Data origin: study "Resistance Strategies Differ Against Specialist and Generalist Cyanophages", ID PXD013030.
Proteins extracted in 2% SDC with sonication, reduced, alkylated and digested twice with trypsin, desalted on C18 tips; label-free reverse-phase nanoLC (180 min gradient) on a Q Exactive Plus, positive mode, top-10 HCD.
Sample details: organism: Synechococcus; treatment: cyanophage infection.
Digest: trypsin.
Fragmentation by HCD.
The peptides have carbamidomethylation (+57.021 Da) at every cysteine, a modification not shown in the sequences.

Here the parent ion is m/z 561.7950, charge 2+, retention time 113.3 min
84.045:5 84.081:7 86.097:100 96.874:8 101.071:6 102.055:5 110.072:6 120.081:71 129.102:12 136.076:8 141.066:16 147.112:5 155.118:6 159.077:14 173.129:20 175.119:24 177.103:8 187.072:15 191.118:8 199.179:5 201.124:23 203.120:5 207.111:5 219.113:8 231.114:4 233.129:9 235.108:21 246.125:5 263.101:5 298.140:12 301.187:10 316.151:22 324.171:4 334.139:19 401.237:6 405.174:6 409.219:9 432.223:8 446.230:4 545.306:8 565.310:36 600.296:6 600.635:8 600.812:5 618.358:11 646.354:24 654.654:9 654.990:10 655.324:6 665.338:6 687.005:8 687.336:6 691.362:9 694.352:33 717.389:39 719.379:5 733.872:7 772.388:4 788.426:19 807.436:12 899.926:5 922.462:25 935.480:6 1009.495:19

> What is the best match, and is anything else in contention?
LSDLEGVAYR
Chance of being right: 0.99

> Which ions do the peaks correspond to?
84.045: imm. E-H2O, 86.097: imm. L/I, 102.055: imm. E, 136.076: imm. Y, 159.077: int. EG-CO, 173.129: a2, 175.119: y1, 187.072: int. EG, 201.124: b2, 207.111: int. AY-CO, 235.108: int. AY, 298.140: b3-H2O, 316.151: b3, 409.219: y3, 565.310: y5, 694.352: y6, 807.436: y7, 922.462: y8, 1009.495: y9

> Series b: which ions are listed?
b2 and b3.

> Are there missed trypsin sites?
No, none.

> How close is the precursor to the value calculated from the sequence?
Calculation gives m/z 561.7931, hence an error of +3.3 ppm.